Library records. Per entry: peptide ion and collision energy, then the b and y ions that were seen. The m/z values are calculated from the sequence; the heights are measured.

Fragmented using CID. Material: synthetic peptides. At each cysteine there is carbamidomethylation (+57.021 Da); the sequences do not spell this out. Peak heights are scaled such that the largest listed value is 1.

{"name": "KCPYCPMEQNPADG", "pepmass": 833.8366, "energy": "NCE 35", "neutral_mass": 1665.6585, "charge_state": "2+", "peak_list": [[289.133, 0.04, "b2+"], [359.156, 0.19, "y4+"], [469.190, 0.01, "b7++"], [473.199, 0.10, "y5+"], [533.711, 0.02, "b8++"], [549.249, 0.10, "b4+"], [597.741, 0.05, "b9++"], [601.258, 0.06, "y6+"], [654.762, 0.07, "b10++"], [703.289, 0.05, "b11++"], [709.280, 0.41, "b5+"], [730.300, 0.17, "y7+"], [738.807, 0.16, "b12++"], [796.321, 1.00, "b13++"], [806.332, 0.04, "b6+"], [861.341, 0.01, "y8+"], [937.373, 0.13, "b7+"], [958.393, 0.51, "y9+"], [1066.416, 0.17, "b8+"], [1118.424, 0.17, "y10+"], [1194.474, 0.22, "b9+"], [1308.517, 0.50, "b10+"], [1378.540, 0.15, "y12+"]]}

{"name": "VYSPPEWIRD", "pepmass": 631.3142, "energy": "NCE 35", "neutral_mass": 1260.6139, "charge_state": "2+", "peak_list": [[263.139, 0.15, "b2+"], [290.146, 0.05, "y2+"], [350.171, 0.16, "b3+"], [403.230, 0.07, "y3+"], [408.206, 0.03, "y6++"], [456.732, 1.00, "y7++"], [500.248, 0.68, "y8++"], [544.277, 0.02, "b5+"], [564.795, 0.14, "b9++"], [581.780, 0.05, "y9++"], [589.309, 0.07, "y4+"], [673.319, 0.02, "b6+"], [718.352, 0.04, "y5+"], [815.405, 0.08, "y6+"], [859.398, 0.02, "b7+"], [912.457, 0.28, "y7+"], [972.483, 0.04, "b8+"], [999.489, 0.43, "y8+"]]}

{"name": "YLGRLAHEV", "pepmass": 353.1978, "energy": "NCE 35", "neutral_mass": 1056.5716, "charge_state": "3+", "peak_list": [[277.155, 0.08, "b2+"], [337.703, 0.04, "b6++"], [391.219, 1.00, "y7++"], [406.232, 0.03, "b7++"], [447.761, 0.30, "y8++"], [470.754, 0.04, "b8++"]]}

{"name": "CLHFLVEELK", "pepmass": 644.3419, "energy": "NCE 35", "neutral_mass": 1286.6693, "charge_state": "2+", "peak_list": [[260.197, 0.19, "y2+"], [274.122, 0.05, "b2+"], [365.721, 0.03, "y6++"], [385.705, 0.09, "b6++"], [389.239, 0.07, "y3+"], [411.181, 0.19, "b3+"], [439.255, 0.03, "y7++"], [450.226, 0.02, "b7++"], [507.785, 1.00, "y8++"], [514.747, 0.08, "b8++"], [518.282, 0.14, "y4+"], [558.249, 0.10, "b4+"], [564.327, 0.10, "y9++"], [571.289, 0.06, "b9++"], [617.350, 0.20, "y5+"], [671.333, 0.10, "b5+"], [730.435, 0.26, "y6+"], [770.402, 0.11, "b6+"], [877.503, 0.51, "y7+"], [899.444, 0.10, "b7+"], [1014.562, 0.36, "y8+"], [1028.487, 0.44, "b8+"], [1141.571, 0.14, "b9+"]]}

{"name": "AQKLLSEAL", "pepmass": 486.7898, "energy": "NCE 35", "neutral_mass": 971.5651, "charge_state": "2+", "peak_list": [[200.103, 0.24, "b2+"], [203.139, 0.25, "y2+"], [328.198, 0.09, "b3+"], [332.182, 0.06, "y3+"], [385.724, 0.10, "b7++"], [387.242, 0.02, "y7++"], [419.214, 0.66, "y4+"], [421.243, 0.74, "b8++"], [441.282, 0.16, "b4+"], [451.271, 0.10, "y8++"], [532.298, 0.12, "y5+"], [554.366, 1.00, "b5+"], [641.398, 0.12, "b6+"], [645.382, 0.21, "y6+"], [770.441, 0.28, "b7+"], [773.477, 0.62, "y7+"], [841.478, 0.47, "b8+"]]}

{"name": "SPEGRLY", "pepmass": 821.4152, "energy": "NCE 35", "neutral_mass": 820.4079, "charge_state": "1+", "peak_list": [[295.165, 0.02, "y2+"], [314.135, 0.03, "b3+"], [371.156, 0.02, "b4+"], [451.266, 0.02, "y3+"], [508.288, 1.00, "y4+"], [527.257, 0.54, "b5+"], [637.330, 0.14, "y5+"], [640.341, 0.33, "b6+"], [734.383, 0.04, "y6+"]]}

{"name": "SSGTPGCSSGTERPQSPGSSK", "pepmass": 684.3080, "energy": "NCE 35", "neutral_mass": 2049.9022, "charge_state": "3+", "peak_list": [[333.140, 0.06, "b4+"], [659.323, 0.01, "y13++"], [702.839, 0.04, "y14++"], [782.855, 0.02, "y15++"], [811.365, 0.08, "y16++"], [859.892, 1.00, "y17++"], [910.416, 0.02, "y18++"], [938.926, 0.06, "y19++"]]}

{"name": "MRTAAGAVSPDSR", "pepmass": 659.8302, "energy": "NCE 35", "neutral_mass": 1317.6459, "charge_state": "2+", "peak_list": [[262.151, 0.63, "y2+"], [288.149, 0.04, "b2+"], [460.234, 0.01, "b4+"], [471.745, 0.01, "b10++"], [474.231, 0.02, "y4+"], [516.259, 0.01, "y11++"], [529.258, 0.01, "b11++"], [531.271, 0.04, "b5+"], [561.263, 0.04, "y5+"], [572.774, 0.02, "b12++"], [588.292, 0.08, "b6+"], [594.310, 0.01, "y12++"], [731.368, 0.03, "y7+"], [758.398, 0.04, "b8+"], [788.390, 0.06, "y8+"], [845.430, 0.06, "b9+"], [859.427, 0.02, "y9+"], [930.464, 0.02, "y10+"], [1031.512, 0.07, "y11+"], [1057.510, 1.00, "b11+"], [1144.542, 0.02, "b12+"]]}

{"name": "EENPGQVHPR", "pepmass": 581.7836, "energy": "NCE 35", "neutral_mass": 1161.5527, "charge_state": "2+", "peak_list": [[175.119, 0.07, "y1+"], [259.092, 0.11, "b2+"], [272.172, 0.82, "y2+"], [318.682, 0.02, "y5++"], [347.193, 0.06, "y6++"], [373.135, 0.16, "b3+"], [395.720, 0.56, "y7++"], [409.231, 0.74, "y3+"], [446.201, 0.03, "b8++"], [452.741, 0.82, "y8++"], [470.188, 0.07, "b4+"], [494.728, 0.04, "b9++"], [508.299, 0.39, "y4+"], [517.262, 0.15, "y9++"], [527.210, 0.07, "b5+"], [636.358, 0.11, "y5+"], [655.268, 0.07, "b6+"], [693.379, 0.12, "y6+"], [754.337, 0.21, "b7+"], [790.432, 1.00, "y7+"], [891.396, 0.56, "b8+"], [904.475, 0.12, "y8+"], [988.448, 0.05, "b9+"]]}

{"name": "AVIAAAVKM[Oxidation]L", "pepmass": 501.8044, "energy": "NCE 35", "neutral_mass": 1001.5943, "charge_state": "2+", "peak_list": [[171.113, 0.07, "b2+"], [279.137, 0.36, "y2+"], [284.197, 0.15, "b3+"], [324.691, 0.02, "y6++"], [355.234, 0.18, "b4+"], [362.739, 0.07, "b8++"], [407.232, 0.31, "y3+"], [416.752, 0.29, "y8++"], [426.271, 0.35, "b5+"], [436.257, 1.00, "b9++"], [466.286, 0.07, "y9++"], [577.338, 0.36, "y5+"], [596.377, 0.60, "b7+"], [648.375, 0.33, "y6+"], [719.412, 0.25, "y7+"], [724.472, 0.38, "b8+"], [832.496, 0.18, "y8+"], [871.507, 0.55, "b9+"]]}

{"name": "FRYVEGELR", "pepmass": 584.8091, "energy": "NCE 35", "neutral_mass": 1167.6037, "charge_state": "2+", "peak_list": [[175.119, 0.05, "y1+"], [288.203, 0.72, "y2+"], [304.177, 0.07, "b2+"], [433.224, 0.01, "y7++"], [467.240, 0.03, "b3+"], [474.267, 0.27, "y4+"], [511.275, 0.04, "y8++"], [566.309, 0.13, "b4+"], [603.310, 0.09, "y5+"], [695.351, 0.26, "b5+"], [702.378, 0.12, "y6+"], [752.373, 0.08, "b6+"], [865.441, 0.37, "y7+"], [881.415, 1.00, "b7+"], [994.499, 0.13, "b8+"]]}

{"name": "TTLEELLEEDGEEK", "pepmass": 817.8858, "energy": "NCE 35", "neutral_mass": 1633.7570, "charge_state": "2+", "peak_list": [[276.155, 0.05, "y2+"], [405.198, 0.04, "y3+"], [445.229, 0.06, "b4+"], [462.219, 0.17, "y4+"], [574.272, 0.08, "b5+"], [577.246, 0.29, "y5+"], [660.296, 0.02, "y11++"], [687.356, 0.26, "b6+"], [706.289, 0.52, "y6+"], [716.838, 0.20, "y12++"], [767.362, 0.01, "y13++"], [800.440, 0.44, "b7+"], [835.332, 1.00, "y7+"], [929.483, 0.22, "b8+"], [948.416, 0.74, "y8+"], [1058.525, 0.15, "b9+"], [1061.500, 0.33, "y9+"], [1173.552, 0.14, "b10+"], [1190.542, 0.25, "y10+"], [1230.574, 0.06, "b11+"], [1319.585, 0.15, "y11+"], [1359.616, 0.09, "b12+"], [1432.669, 0.08, "y12+"], [1488.659, 0.07, "b13+"]]}